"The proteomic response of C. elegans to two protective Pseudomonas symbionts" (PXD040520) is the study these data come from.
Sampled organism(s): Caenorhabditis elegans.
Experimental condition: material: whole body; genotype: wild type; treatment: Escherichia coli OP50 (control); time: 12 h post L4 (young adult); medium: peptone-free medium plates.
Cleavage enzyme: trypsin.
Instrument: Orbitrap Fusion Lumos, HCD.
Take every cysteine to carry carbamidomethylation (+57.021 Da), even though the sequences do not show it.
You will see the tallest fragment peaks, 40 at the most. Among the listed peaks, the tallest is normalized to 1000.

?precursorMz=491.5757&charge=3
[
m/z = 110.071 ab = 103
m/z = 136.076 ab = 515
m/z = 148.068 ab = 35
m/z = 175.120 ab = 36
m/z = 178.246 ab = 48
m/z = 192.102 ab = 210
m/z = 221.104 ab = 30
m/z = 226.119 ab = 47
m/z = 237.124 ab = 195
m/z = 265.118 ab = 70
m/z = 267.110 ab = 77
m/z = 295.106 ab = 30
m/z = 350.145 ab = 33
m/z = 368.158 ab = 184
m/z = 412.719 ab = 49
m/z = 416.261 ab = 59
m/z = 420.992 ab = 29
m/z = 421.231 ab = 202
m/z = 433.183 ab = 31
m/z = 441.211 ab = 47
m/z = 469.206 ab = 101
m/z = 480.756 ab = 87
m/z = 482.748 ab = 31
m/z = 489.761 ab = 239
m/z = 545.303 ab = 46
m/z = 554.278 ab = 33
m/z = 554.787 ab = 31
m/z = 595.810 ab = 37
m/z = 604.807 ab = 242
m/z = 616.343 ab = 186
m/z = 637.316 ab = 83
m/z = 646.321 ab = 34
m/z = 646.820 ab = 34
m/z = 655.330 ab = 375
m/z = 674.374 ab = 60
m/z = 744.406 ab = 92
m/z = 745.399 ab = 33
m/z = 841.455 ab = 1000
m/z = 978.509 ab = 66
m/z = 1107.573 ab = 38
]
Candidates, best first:
  YTTEHPQAEQIR - confident, 99%
PTMs: none | Formula: C63H97N19O22 | Theoretical neutral mass: 1471.7056 Da | Error: -0.2 ppm | Share of listed intensity explained: 84% | Bond coverage: 10 of 11 | From protein: Protein F37C4.5 (F37C4.5, O44400) | Neutral mass: 1471.705 Da | Stretches of unproven order: Q10-I11
Assignments: {"110.071": "immonium H", "136.076": "immonium Y", "175.120": "y1+", "226.119": "internal PQ", "237.124": "a2+", "265.118": "b2+", "267.110": "internal EH", "350.145": "internal TEH-H2O", "368.158": "internal TEH", "412.719": "y7-NH3++", "416.261": "y3+", "421.231": "y7++", "469.206": "internal TTEH", "480.756": "y8-H2O++", "489.761": "y8++", "545.303": "y4+", "554.278": "y9++", "604.807": "y10++", "616.343": "y5+", "646.321": "y11-H2O++", "646.820": "y11-NH3++", "655.330": "y11++", "744.406": "y6+", "841.455": "y7+", "978.509": "y8+"}